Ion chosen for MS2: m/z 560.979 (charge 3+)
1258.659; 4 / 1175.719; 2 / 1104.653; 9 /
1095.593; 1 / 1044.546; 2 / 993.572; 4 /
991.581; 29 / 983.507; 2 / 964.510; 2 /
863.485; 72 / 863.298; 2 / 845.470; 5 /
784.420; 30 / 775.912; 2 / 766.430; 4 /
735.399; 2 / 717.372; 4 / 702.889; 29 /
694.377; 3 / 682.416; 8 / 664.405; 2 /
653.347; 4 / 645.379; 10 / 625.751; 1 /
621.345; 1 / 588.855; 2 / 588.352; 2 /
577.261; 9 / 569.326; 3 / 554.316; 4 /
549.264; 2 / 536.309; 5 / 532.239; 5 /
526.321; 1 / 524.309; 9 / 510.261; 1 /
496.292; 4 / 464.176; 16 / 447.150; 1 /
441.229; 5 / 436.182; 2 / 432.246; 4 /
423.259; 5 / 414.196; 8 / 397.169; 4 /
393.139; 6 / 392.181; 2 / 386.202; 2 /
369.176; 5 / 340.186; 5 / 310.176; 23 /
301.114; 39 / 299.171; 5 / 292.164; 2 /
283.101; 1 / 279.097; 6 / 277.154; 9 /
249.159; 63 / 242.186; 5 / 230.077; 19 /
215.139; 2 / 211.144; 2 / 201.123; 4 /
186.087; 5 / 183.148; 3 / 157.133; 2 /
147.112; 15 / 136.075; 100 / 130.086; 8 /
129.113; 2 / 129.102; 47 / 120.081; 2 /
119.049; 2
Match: LYDNAIKPLETLYK (confidence 0.99)
Formula: C79H125N17O23; Bonds covered: 13 of 13; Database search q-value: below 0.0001; Stretches of unproven order: none
Assignments: 147.11: y1, 310.18: y2, 423.26: y3, 524.31: y4, 653.35: y5, 766.43: y6, 863.49: y7, 432.25: y7++, 991.58: y8, 496.29: y8++, 1104.65: y9, 588.35: y10++, 645.38: y11++, 702.89: y12++, 784.42: y13++, 277.15: b2, 392.18: b3, 577.26: b5, 1258.66: b11, 129.10: y1-H2O, 130.09: y1-NH3, 292.16: y2-H2O, 845.47: y7-H2O, 694.38: y12-NH3++, 775.91: y13-NH3++, 249.16: a2, 549.26: a5, 183.15: internal PL-CO, 186.09: internal NA, 211.14: internal PL, 215.14: internal TL, 230.08: internal DN, 242.19: internal IK, 279.10: internal YD, 299.17: internal NAI, 301.11: internal DNA, 340.19: internal PLE, 393.14: internal YDN, 414.20: internal DNAI, 464.18: internal YDNA, 554.32: internal PLETL, 136.08: imm. Y, 588.86: y10++ 13C

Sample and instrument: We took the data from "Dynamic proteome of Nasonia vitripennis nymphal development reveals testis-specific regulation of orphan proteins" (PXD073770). Taxonomy: Nasonia vitripennis. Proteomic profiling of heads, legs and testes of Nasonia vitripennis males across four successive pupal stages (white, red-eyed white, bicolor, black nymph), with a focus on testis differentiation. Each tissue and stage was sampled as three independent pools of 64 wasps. Protease: trypsin. The spectra were recorded on Q Exactive HF.